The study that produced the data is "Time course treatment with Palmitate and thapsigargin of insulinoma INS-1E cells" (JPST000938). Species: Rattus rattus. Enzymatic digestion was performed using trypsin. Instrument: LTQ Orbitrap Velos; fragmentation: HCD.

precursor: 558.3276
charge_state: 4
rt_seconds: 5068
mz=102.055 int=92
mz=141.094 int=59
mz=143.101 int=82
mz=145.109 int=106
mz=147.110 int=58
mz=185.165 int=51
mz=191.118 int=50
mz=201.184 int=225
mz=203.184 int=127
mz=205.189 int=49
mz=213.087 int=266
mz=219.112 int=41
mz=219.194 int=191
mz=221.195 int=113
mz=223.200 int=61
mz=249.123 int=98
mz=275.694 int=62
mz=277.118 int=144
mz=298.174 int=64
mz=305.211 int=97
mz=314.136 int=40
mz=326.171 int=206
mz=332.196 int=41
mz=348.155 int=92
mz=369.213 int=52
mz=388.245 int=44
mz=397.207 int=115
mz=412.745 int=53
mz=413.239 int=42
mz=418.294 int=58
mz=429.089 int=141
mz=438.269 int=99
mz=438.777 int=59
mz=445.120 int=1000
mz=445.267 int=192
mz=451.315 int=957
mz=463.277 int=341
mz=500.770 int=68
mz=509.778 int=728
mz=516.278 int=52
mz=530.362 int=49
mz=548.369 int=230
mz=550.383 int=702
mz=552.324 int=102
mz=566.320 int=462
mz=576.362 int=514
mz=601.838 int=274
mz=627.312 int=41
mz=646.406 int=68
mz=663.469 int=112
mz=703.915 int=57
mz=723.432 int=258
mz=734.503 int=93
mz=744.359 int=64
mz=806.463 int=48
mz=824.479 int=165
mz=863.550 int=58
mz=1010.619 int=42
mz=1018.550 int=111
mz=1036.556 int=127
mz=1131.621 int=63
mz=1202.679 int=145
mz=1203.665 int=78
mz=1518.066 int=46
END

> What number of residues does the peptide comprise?
Residue count: 15.

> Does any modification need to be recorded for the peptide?
Yes (an iTRAQ 8-plex tag on the N-terminus and an iTRAQ 8-plex tag on K15).

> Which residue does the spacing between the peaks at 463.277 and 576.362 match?
The distance between the peaks is 113.085, which fits the residue mass of leucine or isoleucine (L/I), 113.084.

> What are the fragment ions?
451.315: y1 +K[iTRAQ8plex], 550.383: y2 +V, 275.694: y2++, 663.469: y3 +I, 734.503: y4 +A, 863.550: y5 +E, 1010.619: y6 +F, 703.915: y10++, 463.277: b2 +[iTRAQ8plex]-TG, 576.362: b3 +L, 723.432: b4 +F, 824.479: b5 +T, 1036.556: b7 +PD, 445.267: b2-H2O, 806.463: b5-H2O, 1018.550: b7-H2O, 1131.621: b8-H2O, 1202.679: b9-H2O, 548.369: a3, 191.118: int AF-CO, 213.087: int PD, 219.112: int AF, 249.123: int FT, 277.118: int FE, 314.136: int TPD, 326.171: int PDL, 332.196: int LAF, 348.155: int AFE, 397.207: int PDLA, 413.239: int EAIV, 102.055: imm. E, 305.211: intact tag, 1203.665: b9-H2O M+1

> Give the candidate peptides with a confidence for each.
[iTRAQ8plex]-TGLFTPDLAFEAIVK[iTRAQ8plex], probability 0.99